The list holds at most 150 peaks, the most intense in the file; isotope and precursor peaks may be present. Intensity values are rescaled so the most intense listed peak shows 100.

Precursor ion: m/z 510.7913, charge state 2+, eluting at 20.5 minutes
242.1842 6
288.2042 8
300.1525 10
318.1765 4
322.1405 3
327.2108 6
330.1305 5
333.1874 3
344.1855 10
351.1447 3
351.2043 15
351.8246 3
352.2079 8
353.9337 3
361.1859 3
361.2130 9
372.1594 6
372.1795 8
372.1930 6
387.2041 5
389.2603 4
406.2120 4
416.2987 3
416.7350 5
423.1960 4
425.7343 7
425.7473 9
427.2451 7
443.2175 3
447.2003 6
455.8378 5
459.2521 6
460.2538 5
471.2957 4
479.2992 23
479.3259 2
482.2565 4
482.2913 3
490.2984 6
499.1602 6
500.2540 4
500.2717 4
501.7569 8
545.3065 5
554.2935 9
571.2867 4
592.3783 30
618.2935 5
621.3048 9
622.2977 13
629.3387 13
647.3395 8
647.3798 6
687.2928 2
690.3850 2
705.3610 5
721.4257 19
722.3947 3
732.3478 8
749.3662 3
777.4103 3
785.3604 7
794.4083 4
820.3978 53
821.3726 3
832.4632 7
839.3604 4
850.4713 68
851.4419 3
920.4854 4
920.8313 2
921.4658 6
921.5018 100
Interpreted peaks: 351.2043 y3, 479.2992 y4, 592.3783 y5, 721.4257 y6, 361.2130 y6 2+, 850.4713 y7, 425.7343 y7 2+, 921.5018 y8, 300.1525 b3, 832.4632 y7-H2O, 416.7350 y7-H2O 2+, 242.1842 internal-LK, 330.1305 internal-AEE, 500.2717 internal-EELK, 352.2079 y3 isotope
Possible sequences:
* VAEELKFGK (high, 99%)
Chemical formula: C47H77N11O14 | Precursor error: +2.8 ppm | Share of listed intensity explained: 47% | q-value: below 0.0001 | Protein match: ATP-dependent zinc metalloprotease FtsH (ftsH, Q57BI9) | Protein positions: 478-486 | Protein's organism: Brucella abortus | Order taken from the database: F7-K9

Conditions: Organism: Brucella abortus. The sample: material: cell lysate; extract: Strep-tag affinity pull-down of MpcA (MagStrep XT beads). Proteins were subjected to digestion with trypsin. Source instrument: timsTOF Pro.